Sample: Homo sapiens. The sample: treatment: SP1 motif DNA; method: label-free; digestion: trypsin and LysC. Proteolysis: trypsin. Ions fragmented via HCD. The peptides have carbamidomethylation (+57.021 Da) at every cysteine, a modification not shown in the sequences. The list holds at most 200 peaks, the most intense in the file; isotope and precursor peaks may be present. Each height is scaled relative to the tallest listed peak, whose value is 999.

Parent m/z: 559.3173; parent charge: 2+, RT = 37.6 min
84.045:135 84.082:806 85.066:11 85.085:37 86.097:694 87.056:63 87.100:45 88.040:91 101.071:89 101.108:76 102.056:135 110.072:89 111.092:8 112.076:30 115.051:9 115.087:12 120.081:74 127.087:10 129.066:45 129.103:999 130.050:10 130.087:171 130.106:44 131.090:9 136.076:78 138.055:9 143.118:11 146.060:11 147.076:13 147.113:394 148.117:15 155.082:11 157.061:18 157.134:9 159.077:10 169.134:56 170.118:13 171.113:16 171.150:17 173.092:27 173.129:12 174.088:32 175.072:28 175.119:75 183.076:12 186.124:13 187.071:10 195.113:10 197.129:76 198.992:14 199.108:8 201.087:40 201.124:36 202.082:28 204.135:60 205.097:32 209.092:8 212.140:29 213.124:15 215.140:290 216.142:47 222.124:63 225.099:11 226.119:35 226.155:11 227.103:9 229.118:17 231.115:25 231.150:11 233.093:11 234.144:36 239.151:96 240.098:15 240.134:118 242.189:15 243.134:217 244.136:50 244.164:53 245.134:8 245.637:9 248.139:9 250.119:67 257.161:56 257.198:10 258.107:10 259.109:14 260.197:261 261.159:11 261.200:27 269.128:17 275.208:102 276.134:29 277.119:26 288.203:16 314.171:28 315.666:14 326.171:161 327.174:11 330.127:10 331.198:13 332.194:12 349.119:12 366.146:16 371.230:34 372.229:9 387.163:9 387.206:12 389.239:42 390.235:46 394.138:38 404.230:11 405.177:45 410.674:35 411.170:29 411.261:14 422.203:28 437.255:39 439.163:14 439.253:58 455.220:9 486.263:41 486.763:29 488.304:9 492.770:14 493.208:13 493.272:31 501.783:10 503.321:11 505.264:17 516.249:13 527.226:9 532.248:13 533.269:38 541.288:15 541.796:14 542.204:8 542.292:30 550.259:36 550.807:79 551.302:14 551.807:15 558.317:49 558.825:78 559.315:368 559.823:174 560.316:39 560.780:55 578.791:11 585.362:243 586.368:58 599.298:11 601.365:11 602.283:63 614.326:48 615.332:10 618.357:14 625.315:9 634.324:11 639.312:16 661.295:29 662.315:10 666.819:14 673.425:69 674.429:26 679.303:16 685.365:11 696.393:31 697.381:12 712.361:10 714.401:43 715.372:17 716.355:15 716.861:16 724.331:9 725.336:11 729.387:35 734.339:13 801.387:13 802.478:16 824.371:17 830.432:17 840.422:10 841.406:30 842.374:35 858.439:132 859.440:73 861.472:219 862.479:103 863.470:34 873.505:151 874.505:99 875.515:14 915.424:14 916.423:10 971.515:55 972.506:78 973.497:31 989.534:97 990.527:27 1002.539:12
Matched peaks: y1 +K 147.113, y2 +I 260.197, y3 +E 389.239, y4 +V 488.304, y5 +P 585.362, y6 +E 714.401, y7 +F 861.472, y8 +Q 989.534, b2 +KQ 257.161, b3 +F 404.230, b4 +E 533.269, b5^2 +P 315.666, b6 +V 729.387, b7 +E 858.439, b8 +I 971.515, b8^2 486.263, y1-H2O 129.103, y1-NH3 130.087, y2-H2O 242.189, y3-H2O 371.230, y6-H2O 696.393, y6-NH3 697.381, y8-NH3 972.506, b2-H2O 239.151, b2-NH3 240.134, b3-NH3 387.206, b4-NH3 516.249, b6-NH3 712.361, b7-H2O 840.422, b7-NH3 841.406, a1 101.108, parent-NH3^2 550.807, parent^2 559.315, internal EPV 326.171, internal QFE 405.177, internal PVEI 439.253, Imm-E-H2O 84.045, Imm-K-NH3 84.082, Imm-L/I 86.097, Imm-Q 101.071, Imm-E 102.056, Imm-F 120.081, Imm-K-NH3 13C 85.085, Imm-L/I 13C 87.100, y1-H2O 13C 130.106, y1-NH3 13C 131.090, y1 13C 148.117, y2 13C 261.200, internal EPV 13C 327.174, b8^2 13C 486.763, y5 13C 586.368, b7 13C 859.440, y7 13C 862.479
Sequences that fit:
#1 KQFEPVEIK (confidence 99%)
Formula: C52H84N12O15 | Monoisotopic mass: 1116.6179 Da | Mass error: +1.9 ppm | Matched intensity: 60% | Bonds covered: 8 of 8 | Protein's organism: Homo sapiens | Neutral mass: 1116.620 Da | Residues whose order the peaks leave open: none